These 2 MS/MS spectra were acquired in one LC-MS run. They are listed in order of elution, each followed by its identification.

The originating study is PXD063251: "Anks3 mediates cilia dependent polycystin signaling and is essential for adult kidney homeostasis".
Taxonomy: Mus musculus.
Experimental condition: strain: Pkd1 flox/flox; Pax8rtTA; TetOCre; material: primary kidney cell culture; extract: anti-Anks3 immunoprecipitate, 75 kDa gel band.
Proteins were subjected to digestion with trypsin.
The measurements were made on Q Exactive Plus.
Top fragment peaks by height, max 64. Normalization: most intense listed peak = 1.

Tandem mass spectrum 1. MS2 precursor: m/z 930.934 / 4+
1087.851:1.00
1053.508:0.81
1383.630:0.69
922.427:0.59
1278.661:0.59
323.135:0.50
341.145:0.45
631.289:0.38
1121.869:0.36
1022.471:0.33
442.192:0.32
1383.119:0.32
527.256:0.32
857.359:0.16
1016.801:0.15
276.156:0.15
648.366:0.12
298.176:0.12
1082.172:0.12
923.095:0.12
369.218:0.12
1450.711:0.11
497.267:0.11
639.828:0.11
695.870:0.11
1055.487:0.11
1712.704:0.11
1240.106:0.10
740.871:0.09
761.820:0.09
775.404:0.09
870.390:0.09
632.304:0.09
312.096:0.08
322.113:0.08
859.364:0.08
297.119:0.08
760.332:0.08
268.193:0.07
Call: ETQTPVTAQPKEDEEEEDDVATPKPPVEPEEEK, 90%
Mods: none
Bonds covered: 11 of 32
Protein match: Cytoplasmic dynein 1 intermediate chain 2 (Dync1i2, O88487)
Taxon: Mus musculus
Matched peaks:
1087.851:1.00 (y29+++)
1053.508:0.81 (b10)
1383.630:0.69 (b25++ isotope)
922.427:0.59 (b25+++)
1278.661:0.59 (y11)
323.135:0.50 (?)
341.145:0.45 (b3-H2O)
631.289:0.38 (y5)
1121.869:0.36 (?)
1022.471:0.33 (y27+++)
442.192:0.32 (b4-H2O)
1383.119:0.32 (b25++)
527.256:0.32 (y9++)
857.359:0.16 (?)
1016.801:0.15 (?)
276.156:0.15 (y2)
648.366:0.12 (internal-PKPPVE)
298.176:0.12 (internal-TPV)
1082.172:0.12 (?)
923.095:0.12 (?)
369.218:0.12 (?)
1450.711:0.11 (?)
497.267:0.11 (internal-PVTAQ)
639.828:0.11 (y11++)
695.870:0.11 (?)
1055.487:0.11 (y28+++)
1712.704:0.11 (?)
1240.106:0.10 (?)
740.871:0.09 (?)
761.820:0.09 (?)
775.404:0.09 (y14++)
870.390:0.09 (?)
632.304:0.09 (?)
312.096:0.08 (?)
322.113:0.08 (?)
859.364:0.08 (?)
297.119:0.08 (?)
760.332:0.08 (y6)
268.193:0.07 (?)

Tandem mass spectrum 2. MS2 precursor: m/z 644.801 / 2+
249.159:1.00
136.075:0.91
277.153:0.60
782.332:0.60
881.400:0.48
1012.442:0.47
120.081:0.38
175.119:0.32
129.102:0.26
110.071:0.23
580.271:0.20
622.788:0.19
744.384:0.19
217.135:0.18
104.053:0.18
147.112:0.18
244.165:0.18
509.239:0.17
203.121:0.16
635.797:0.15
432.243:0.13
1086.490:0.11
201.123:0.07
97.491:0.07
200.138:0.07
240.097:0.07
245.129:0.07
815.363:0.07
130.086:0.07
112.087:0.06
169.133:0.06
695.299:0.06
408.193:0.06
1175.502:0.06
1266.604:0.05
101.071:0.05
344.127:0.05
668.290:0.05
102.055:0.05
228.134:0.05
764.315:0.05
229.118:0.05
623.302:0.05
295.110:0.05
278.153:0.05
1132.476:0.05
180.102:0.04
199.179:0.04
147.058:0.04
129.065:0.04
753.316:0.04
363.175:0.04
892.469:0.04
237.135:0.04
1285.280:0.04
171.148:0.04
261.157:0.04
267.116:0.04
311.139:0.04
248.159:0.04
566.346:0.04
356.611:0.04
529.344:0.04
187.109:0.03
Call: LYMVSDASGSMK, 99%
Mods: none
Bonds covered: 9 of 11
Protein match: Scinderin (Scin, Q60604)
Taxon: Mus musculus
Matched peaks:
249.159:1.00 (a2)
136.075:0.91 (immonium Y)
277.153:0.60 (b2)
782.332:0.60 (y8)
881.400:0.48 (y9)
1012.442:0.47 (y10)
120.081:0.38 (?)
175.119:0.32 (?)
129.102:0.26 (y1-H2O)
110.071:0.23 (?)
580.271:0.20 (y6)
622.788:0.19 (?)
744.384:0.19 (?)
217.135:0.18 (?)
104.053:0.18 (immonium M)
147.112:0.18 (y1)
244.165:0.18 (?)
509.239:0.17 (y5)
203.121:0.16 (?)
635.797:0.15 (precursor-H2O++)
432.243:0.13 (?)
1086.490:0.11 (?)
201.123:0.07 (?)
97.491:0.07 (?)
200.138:0.07 (?)
240.097:0.07 (?)
245.129:0.07 (?)
815.363:0.07 (?)
130.086:0.07 (y1-NH3)
112.087:0.06 (?)
169.133:0.06 (?)
695.299:0.06 (y7)
408.193:0.06 (b3)
1175.502:0.06 (y11)
1266.604:0.05 (?)
101.071:0.05 (?)
344.127:0.05 (?)
668.290:0.05 (?)
102.055:0.05 (?)
228.134:0.05 (?)
764.315:0.05 (y8-H2O)
229.118:0.05 (?)
623.302:0.05 (?)
295.110:0.05 (internal-YM)
278.153:0.05 (y2)
1132.476:0.05 (?)
180.102:0.04 (?)
199.179:0.04 (?)
147.058:0.04 (?)
129.065:0.04 (?)
753.316:0.04 (?)
363.175:0.04 (?)
892.469:0.04 (?)
237.135:0.04 (?)
1285.280:0.04 (?)
171.148:0.04 (?)
261.157:0.04 (?)
267.116:0.04 (internal-YM-CO)
311.139:0.04 (?)
248.159:0.04 (?)
566.346:0.04 (?)
356.611:0.04 (?)
529.344:0.04 (?)
187.109:0.03 (internal-VS)